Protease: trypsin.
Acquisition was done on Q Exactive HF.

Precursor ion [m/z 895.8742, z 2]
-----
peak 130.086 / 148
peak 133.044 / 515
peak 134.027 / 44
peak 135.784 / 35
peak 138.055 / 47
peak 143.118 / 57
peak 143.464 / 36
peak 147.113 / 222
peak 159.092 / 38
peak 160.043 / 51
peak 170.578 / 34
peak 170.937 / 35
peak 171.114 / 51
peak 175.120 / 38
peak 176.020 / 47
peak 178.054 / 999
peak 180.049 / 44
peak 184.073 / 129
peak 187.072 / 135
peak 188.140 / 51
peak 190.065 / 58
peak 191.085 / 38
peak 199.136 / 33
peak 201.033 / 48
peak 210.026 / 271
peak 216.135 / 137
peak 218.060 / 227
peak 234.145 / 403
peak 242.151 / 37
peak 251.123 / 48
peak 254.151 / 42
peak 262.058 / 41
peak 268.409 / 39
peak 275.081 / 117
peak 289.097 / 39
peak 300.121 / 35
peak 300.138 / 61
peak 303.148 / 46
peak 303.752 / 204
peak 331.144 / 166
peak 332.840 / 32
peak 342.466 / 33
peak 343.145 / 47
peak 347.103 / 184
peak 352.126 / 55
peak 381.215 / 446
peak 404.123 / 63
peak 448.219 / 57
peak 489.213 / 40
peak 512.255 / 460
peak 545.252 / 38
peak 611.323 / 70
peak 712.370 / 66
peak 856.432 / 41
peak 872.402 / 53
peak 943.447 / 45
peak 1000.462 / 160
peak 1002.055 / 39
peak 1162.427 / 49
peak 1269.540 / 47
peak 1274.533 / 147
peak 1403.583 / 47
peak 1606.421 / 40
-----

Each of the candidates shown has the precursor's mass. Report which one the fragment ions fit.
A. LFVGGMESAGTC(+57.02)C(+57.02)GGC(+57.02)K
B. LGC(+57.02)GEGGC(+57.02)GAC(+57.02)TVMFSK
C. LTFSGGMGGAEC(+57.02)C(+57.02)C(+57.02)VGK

(B)

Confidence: very high, 99%
Assigned peaks: {"147.11": "y1", "234.15": "y2", "381.22": "y3", "512.26": "y4", "611.32": "y5", "712.37": "y6", "872.40": "y7", "943.45": "y8", "1000.46": "y9", "1274.53": "y12", "1403.58": "y13", "171.11": "b2", "331.14": "b3", "130.09": "y1-NH3", "216.14": "y2-H2O", "143.12": "a2", "303.15": "a3", "275.08": "internal-GC(+57.02)G", "289.10": "internal-C(+57.02)GA", "347.10": "internal-C(+57.02)GE", "404.12": "internal-GC(+57.02)GE", "133.04": "imm C(cam)"}